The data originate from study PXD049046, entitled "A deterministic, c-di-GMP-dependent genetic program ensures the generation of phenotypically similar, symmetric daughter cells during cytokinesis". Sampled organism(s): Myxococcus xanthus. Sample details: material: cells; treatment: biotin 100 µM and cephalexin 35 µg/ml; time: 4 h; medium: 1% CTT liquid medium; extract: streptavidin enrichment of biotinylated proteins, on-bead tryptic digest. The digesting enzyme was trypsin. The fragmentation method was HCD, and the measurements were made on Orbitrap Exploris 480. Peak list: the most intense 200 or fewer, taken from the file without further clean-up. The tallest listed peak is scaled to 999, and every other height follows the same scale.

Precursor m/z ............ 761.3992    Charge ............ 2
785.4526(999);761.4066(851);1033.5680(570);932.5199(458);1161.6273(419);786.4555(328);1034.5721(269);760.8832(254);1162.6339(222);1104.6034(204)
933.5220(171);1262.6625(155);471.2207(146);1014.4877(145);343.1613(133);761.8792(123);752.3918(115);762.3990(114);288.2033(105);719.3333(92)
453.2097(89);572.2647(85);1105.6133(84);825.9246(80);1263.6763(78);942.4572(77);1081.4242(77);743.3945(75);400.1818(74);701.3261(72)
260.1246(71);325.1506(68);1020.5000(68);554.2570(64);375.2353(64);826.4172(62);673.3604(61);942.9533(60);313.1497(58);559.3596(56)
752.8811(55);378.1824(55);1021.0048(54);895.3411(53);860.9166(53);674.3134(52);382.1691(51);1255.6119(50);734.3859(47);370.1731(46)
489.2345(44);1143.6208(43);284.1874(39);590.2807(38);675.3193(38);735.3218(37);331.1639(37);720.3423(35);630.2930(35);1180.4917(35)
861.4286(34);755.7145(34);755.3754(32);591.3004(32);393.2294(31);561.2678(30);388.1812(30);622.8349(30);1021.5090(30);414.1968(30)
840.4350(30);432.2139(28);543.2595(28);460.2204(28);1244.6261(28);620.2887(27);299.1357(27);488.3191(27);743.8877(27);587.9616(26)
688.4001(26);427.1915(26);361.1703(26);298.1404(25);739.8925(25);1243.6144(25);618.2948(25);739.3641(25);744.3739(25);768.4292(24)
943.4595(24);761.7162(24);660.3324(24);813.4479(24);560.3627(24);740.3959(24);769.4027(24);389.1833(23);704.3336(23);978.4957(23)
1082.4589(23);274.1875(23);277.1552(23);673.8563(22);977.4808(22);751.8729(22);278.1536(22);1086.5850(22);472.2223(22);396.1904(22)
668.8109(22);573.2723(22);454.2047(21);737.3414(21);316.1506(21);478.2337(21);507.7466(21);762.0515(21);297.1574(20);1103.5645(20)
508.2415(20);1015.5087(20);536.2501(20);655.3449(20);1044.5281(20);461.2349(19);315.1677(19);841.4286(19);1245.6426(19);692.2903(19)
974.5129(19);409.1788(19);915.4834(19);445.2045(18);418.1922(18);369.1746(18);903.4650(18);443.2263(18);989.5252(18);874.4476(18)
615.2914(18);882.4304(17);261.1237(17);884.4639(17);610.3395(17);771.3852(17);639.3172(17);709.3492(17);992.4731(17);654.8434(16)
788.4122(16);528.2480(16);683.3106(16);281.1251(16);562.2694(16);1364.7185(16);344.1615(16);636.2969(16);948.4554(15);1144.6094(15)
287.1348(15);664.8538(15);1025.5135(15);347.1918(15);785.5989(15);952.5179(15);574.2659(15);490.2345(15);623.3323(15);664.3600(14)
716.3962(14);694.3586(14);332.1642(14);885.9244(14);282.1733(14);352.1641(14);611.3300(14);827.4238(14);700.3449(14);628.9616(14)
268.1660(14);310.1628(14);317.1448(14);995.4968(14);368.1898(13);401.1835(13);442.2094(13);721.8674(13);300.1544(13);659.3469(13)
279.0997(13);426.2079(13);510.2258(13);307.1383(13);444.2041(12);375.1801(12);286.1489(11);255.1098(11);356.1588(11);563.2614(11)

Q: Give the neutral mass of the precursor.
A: The value is 1520.784 Da, the product of (m/z − 1.00728) and 2.

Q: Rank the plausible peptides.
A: TGTTGATFPEALTVR, high, 99%

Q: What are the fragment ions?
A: 260.12 is b3 | 274.19 is y2 | 298.14 is PEA internal | 317.14 is GTTG internal | 331.16 is TTGA internal | 332.16 is TTGA internal iso1 | 343.16 is b4-H2O | 344.16 is b4-H2O iso1 | 361.17 is b4 | 375.24 is y3 | 393.23 is y7 2+ | 400.18 is b5-H2O | 401.18 is b5-H2O iso1 | 418.19 is b5 | 461.23 is a6 | 471.22 is b6-H2O | 472.22 is b6-H2O iso1 | 488.32 is y4 | 489.23 is b6 | 490.23 is b6 iso1 | 559.36 is y5 | 560.36 is y5 iso1 | 572.26 is b7-H2O | 573.27 is b7-H2O iso1 | 590.28 is b7 | 622.83 is y12-H2O 2+ | 623.33 is y12-H2O 2+ iso1 | 673.36 is y13-H2O 2+ | 673.86 is y13-H2O 2+ iso1 | 688.40 is y6 | 709.35 is a8 | 719.33 is b8-H2O | 720.34 is b8-H2O iso1 | 737.34 is b8 | 752.39 is parent-H2O 2+ | 752.88 is parent-NH3 2+ | 768.43 is y7-NH3 | 785.45 is y7 | 786.46 is y7 iso1 | 932.52 is y8 | 933.52 is y8 iso1 | 1033.57 is y9 | 1034.57 is y9 iso1 | 1086.59 is y10-H2O | 1104.60 is y10 | 1105.61 is y10 iso1 | 1143.62 is y11-H2O | 1144.61 is y11-NH3 | 1161.63 is y11 | 1162.63 is y11 iso1 | 1262.66 is y12 | 1263.68 is y12 iso1
Probable co-eluting peptide: MAEMTQPDSIVWC[Carbamidomethyl]DGSEAEK, charge 3, m/z 761.99; its peaks: 347.19 is y3 | 620.29 is y6 | 895.34 is y8 | 1081.42 is y9 | 1180.49 is y10